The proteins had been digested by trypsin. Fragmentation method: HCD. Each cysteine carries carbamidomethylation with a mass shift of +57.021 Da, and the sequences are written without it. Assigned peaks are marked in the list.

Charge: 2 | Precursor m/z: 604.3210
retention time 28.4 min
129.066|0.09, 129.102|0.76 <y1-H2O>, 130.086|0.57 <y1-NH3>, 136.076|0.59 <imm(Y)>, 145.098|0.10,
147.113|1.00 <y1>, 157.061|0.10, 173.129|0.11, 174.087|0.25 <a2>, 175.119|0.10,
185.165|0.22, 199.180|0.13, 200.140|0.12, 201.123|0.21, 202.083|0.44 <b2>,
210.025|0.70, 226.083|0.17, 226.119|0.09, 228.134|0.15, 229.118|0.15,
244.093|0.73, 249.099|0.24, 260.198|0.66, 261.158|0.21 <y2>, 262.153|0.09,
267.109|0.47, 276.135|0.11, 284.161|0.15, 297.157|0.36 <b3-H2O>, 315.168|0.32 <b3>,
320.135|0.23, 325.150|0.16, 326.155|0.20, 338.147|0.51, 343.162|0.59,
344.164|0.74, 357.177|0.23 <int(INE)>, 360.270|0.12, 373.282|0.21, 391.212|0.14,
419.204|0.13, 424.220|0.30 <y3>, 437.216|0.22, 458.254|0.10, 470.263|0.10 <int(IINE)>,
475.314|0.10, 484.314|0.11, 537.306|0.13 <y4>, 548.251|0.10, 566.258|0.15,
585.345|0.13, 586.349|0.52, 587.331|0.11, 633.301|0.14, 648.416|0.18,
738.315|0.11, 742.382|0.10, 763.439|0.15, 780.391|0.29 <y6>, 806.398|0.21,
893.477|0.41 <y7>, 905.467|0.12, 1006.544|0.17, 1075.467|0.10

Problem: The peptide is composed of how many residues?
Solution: Residue count: 10.

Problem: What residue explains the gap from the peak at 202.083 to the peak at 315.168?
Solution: The match is leucine or isoleucine (L/I): gap 113.085, residue mass 113.084.

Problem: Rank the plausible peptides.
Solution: NSIINEIYNK
P(correct): 99%

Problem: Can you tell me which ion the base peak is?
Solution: The peak at m/z 147.113 is y1: the last residue (K), charge 1+.